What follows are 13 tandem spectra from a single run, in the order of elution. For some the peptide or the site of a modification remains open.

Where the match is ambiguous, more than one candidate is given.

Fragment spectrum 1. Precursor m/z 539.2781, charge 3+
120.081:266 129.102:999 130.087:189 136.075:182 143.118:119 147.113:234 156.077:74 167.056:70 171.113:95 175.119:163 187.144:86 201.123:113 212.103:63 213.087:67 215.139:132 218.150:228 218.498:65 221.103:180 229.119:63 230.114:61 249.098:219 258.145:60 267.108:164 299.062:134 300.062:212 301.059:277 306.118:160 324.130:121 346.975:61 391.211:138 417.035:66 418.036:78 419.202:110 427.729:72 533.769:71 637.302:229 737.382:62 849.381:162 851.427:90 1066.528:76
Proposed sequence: EHGLLPDGRPNPDAK, probability 90%
Formula: C69H110N22O23
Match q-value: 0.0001
Ion assignments:
129.102	y1-H2O
130.087	y1-NH3
147.113	y1
201.123	y2-NH3
218.150	y2
249.098	b2-H2O
267.108	b2
306.118	b3-H2O
324.130	b3
419.202	b4-H2O
427.729	y8++
533.769	y10++
637.302	PDGRPN internal
1066.528	y10

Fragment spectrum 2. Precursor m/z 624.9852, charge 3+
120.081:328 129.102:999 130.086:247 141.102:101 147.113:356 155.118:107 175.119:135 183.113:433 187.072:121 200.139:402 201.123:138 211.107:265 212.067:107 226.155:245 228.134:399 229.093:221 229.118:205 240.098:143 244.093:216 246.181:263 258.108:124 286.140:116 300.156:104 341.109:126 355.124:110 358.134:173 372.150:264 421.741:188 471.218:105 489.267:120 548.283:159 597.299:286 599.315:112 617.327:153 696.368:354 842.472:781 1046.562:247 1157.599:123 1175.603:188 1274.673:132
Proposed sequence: INNEQVEGFPKQNEVK, probability 99%
Formula: C81H129N23O28
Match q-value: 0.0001
Ion assignments:
120.081	F immonium
129.102	y1-H2O
130.086	y1-NH3
147.113	y1
187.072	EG internal
200.139	a2
201.123	VE-CO internal
211.107	b2-NH3
226.155	PK internal
228.134	b2
229.093	NN internal
229.118	VE internal
240.098	EQ-H2O internal
244.093	NE internal
246.181	y2
258.108	EQ internal
286.140	VEG internal
358.134	NNE internal
372.150	NEQ internal
421.741	y7++
471.218	b4
489.267	y4
597.299	PKQNE internal
599.315	y5-H2O
617.327	y5
696.368	PKQNEV internal
842.472	y7
1046.562	y9
1157.599	y10-H2O
1175.603	y10
1274.673	y11

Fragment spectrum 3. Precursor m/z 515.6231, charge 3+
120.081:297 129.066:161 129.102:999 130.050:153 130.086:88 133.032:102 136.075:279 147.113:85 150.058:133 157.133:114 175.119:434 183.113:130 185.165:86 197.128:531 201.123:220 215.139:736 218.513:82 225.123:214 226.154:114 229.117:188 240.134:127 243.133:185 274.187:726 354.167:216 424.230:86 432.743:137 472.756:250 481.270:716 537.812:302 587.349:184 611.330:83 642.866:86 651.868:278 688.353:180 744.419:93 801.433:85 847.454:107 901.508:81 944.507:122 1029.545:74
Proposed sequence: EIEVLPPRAHEVR, probability 99%
Formula: C68H113N21O20
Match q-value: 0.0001
Ion assignments:
175.119	y1
201.123	EV-CO internal
215.139	a2
225.123	b2-H2O
229.117	EV internal
243.133	b2
274.187	y2
354.167	b3-H2O
424.230	y7-NH3++
432.743	y7++
472.756	y8-NH3++
481.270	y8++
537.812	y9++
587.349	y10++
611.330	y5
642.866	y11-H2O++
651.868	y11++
688.353	PPRAHE internal
847.454	y7-NH3
944.507	y8-NH3

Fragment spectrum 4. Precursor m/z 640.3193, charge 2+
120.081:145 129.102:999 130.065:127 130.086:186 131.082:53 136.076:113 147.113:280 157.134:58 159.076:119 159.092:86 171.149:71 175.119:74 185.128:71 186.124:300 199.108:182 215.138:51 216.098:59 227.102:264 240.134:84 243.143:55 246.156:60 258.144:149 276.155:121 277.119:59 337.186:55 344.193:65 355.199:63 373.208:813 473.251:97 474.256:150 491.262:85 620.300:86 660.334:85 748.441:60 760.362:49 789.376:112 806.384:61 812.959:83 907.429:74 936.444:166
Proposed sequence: TGGKFEWTPEK, probability 99%
Formula: C59H86N14O18
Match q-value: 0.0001
Ion assignments:
120.081	F immonium
129.102	y1-H2O
130.086	y1-NH3
131.082	a2
147.113	y1
159.076	b2
159.092	W immonium
186.124	GK internal
199.108	TP internal
216.098	b3
227.102	PE internal
243.143	GGK internal
258.144	y2-H2O
276.155	y2
277.119	FE internal
344.193	b4
355.199	y3-H2O
373.208	y3
473.251	b5-H2O
474.256	y4
491.262	b5
620.300	b6
660.334	y5
789.376	y6
806.384	b7
907.429	b8
936.444	y7

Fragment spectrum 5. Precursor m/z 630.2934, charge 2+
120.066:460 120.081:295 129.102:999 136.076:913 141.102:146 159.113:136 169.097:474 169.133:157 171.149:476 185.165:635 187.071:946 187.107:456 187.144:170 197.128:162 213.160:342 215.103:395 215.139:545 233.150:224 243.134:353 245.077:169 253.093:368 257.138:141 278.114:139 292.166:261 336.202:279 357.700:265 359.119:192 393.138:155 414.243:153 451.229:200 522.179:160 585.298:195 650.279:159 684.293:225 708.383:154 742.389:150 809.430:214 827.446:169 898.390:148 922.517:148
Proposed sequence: VDYKYNDELT, probability 75%
Ion assignments:
120.066	y1
136.076	Y immonium
187.107	a2
215.103	b2
215.139	y2-H2O
233.150	y2
359.119	NDE internal
393.138	YND internal
522.179	YNDE internal
898.390	b7

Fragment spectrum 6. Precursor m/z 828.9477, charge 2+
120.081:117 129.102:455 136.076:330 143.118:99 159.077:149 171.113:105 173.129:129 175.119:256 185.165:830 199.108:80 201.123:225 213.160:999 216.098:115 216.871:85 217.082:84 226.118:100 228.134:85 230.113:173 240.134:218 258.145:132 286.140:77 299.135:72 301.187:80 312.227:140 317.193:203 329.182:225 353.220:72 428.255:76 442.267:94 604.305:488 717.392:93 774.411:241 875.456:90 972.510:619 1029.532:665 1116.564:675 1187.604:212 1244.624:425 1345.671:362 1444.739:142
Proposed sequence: VIVTGASGPTGIGTEAAR, probability 99%
Formula: C70H121N21O25
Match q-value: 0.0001
Ion assignments:
143.118	GI-CO internal
159.077	TG internal
171.113	GI internal
173.129	VT-CO internal
175.119	y1
185.165	a2
199.108	PT internal
201.123	VT internal
213.160	b2
216.098	GAS internal
228.134	GIG internal
230.113	TGA internal
240.134	VTG-H2O internal
258.145	VTG internal
312.227	b3
317.193	y3
329.182	VTGA internal
604.305	y6
717.392	y7
774.411	y8
875.456	y9
972.510	y10
1029.532	y11
1116.564	y12
1187.604	y13
1244.624	y14
1345.671	y15
1444.739	y16

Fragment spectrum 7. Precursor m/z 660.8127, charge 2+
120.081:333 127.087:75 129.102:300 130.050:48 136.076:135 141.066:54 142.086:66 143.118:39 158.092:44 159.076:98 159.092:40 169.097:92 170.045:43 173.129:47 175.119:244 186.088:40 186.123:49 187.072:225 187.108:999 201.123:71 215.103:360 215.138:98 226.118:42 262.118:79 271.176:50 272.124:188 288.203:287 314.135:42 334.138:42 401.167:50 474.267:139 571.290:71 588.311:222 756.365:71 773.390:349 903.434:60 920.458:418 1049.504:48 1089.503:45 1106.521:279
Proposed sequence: DVGEFNANGEIR, probability 99%
Formula: C55H85N17O21
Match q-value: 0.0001
Ion assignments:
120.081	F immonium
158.092	y1-NH3
159.076	GE-CO internal
175.119	y1
186.088	NA internal
187.072	GE internal
187.108	a2
215.103	b2
262.118	FN internal
271.176	y2-NH3
272.124	b3
288.203	y2
334.138	GEF internal
401.167	b4
474.267	y4
588.311	y5
756.365	y7-NH3
773.390	y7
903.434	y8-NH3
920.458	y8
1049.504	y9
1089.503	y10-NH3
1106.521	y10

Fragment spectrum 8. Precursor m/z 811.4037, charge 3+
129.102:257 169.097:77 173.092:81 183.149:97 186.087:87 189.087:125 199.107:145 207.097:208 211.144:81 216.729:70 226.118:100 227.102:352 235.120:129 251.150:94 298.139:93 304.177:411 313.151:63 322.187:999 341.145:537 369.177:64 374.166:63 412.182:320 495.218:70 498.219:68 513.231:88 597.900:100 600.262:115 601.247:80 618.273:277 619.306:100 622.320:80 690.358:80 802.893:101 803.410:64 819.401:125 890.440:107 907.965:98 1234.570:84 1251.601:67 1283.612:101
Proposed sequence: ALHPAEAEATENKLEPLPENATS, probability 90%
Formula: C104H166N28O39
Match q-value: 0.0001
Ion assignments:
169.097	PA internal
173.092	AT internal
183.149	PL-CO internal
186.087	NA internal
189.087	y2-H2O
199.107	EP-CO internal
207.097	y2
211.144	PL internal
227.102	EP internal
235.120	HP internal
251.150	LH internal
298.139	PAE internal
304.177	b3-H2O
322.187	b3
341.145	PEN internal
369.177	PAEA internal
374.166	y4-H2O
412.182	PENA internal
498.219	PAEAE internal
513.231	PENAT internal
600.262	y6-H2O
601.247	y6-NH3
618.273	y6
622.320	PLPENA internal
690.358	b7
802.893	b15++
819.401	b8
890.440	b9
907.965	b17++
1234.570	b12

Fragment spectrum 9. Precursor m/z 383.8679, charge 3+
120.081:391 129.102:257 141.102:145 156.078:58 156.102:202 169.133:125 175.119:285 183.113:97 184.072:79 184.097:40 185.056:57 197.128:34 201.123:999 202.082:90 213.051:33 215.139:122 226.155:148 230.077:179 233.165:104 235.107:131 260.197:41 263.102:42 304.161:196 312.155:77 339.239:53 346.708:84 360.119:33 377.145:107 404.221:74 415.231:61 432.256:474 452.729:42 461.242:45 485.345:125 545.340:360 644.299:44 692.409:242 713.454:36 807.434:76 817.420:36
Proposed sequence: DINDFIKER, probability 99%
Formula: C50H80N14O17
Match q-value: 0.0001
Ion assignments:
120.081	F immonium
175.119	y1
201.123	a2
202.082	ND-CO internal
230.077	ND internal
235.107	DF-CO internal
263.102	DF internal
304.161	y2
346.708	y5++
377.145	NDF internal
404.221	y6++
415.231	y3-NH3
432.256	y3
452.729	y7-NH3++
461.242	y7++
545.340	y4
692.409	y5
807.434	y6

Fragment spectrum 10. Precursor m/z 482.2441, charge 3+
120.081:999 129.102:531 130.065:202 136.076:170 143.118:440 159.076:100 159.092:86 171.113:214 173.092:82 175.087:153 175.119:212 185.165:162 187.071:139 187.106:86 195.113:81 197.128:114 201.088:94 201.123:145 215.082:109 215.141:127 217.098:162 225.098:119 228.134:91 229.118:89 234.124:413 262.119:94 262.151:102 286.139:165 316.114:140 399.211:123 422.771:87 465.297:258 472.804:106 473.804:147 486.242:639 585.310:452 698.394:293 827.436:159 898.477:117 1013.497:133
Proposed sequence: NFGLDAELVSHSR, probability 99%
Formula: C62H97N19O21
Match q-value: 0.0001
Ion assignments:
120.081	F immonium
143.118	GL-CO internal
159.076	DA-CO internal
171.113	GL internal
173.092	AE-CO internal
175.119	y1
187.071	DA internal
187.106	VS internal
201.088	AE internal
201.123	LD-CO internal
225.098	SH internal
229.118	LD internal
234.124	a2
262.119	b2
262.151	y2
286.139	GLD internal
316.114	DAE internal
399.211	y3
486.242	y4
585.310	y5
698.394	y6
827.436	y7
898.477	y8
1013.497	y9

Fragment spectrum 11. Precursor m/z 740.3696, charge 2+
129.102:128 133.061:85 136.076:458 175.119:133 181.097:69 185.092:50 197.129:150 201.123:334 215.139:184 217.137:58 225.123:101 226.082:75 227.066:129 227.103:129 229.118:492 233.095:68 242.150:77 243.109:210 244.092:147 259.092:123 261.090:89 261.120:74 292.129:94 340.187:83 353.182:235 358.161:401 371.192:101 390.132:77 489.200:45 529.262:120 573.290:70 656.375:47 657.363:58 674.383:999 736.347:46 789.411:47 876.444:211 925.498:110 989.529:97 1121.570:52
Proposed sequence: VEEMISDPTTSIR isolated at M+2, probability 99%
Formula: C61H104N16O24S
Ion assignments:
175.119	y1
201.123	a2
229.118	b2
233.095	EM-CO internal
259.092	EE internal
261.090	EM internal
358.161	b3
390.132	EEM internal
489.200	b4
656.375	y6-H2O
657.363	y6-NH3
674.383	y6
789.411	y7
876.444	y8
989.529	y9

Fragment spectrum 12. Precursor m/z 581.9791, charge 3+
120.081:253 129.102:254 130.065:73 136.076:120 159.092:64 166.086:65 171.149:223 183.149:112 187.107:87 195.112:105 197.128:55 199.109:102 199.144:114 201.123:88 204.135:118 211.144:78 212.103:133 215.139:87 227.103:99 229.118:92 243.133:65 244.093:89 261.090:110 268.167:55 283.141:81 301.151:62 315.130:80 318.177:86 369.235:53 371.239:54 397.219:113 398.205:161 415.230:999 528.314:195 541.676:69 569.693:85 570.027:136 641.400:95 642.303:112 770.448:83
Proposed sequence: VVEANELAM[Oxidation]EIIPNGK isolated at M+1, probability 90%
Formula: C75H127N19O26S
Ion assignments:
129.102	y1-H2O
171.149	a2
183.149	IP-CO internal
187.107	y2-NH3
199.144	b2
201.123	VE-CO internal
204.135	y2
211.144	IP internal
212.103	PN internal
215.139	EL-CO internal
229.118	VE internal
243.133	EL internal
244.093	NE internal
301.151	y3-NH3
315.130	EAN internal
318.177	y3
397.219	y4-H2O
398.205	y4-NH3
415.230	y4
528.314	y5
641.400	y6
642.303	b6
770.448	y7

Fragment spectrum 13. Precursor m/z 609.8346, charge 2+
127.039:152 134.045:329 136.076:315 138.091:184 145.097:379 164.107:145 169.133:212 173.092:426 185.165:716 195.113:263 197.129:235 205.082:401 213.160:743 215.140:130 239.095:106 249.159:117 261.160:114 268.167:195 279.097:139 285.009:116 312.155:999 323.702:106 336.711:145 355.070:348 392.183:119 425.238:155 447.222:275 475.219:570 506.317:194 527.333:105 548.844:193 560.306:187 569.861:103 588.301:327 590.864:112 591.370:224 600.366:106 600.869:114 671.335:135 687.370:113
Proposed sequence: IVLPVDYITAD, probability 40%
Ion assignments:
134.045	y1
136.076	Y immonium
185.165	a2
205.082	y2
213.160	b2
312.155	PVD internal
392.183	DYI internal
425.238	LPVD internal
475.219	PVDY internal
588.301	PVDYI internal

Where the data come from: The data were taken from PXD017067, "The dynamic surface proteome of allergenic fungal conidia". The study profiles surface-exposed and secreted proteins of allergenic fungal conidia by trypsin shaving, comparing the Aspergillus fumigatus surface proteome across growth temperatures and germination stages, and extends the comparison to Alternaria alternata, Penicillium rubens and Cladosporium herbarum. The sample: organism: Alternaria alternata; material: resting conidia. Protease used: trypsin. Acquisition instrument: Q Exactive.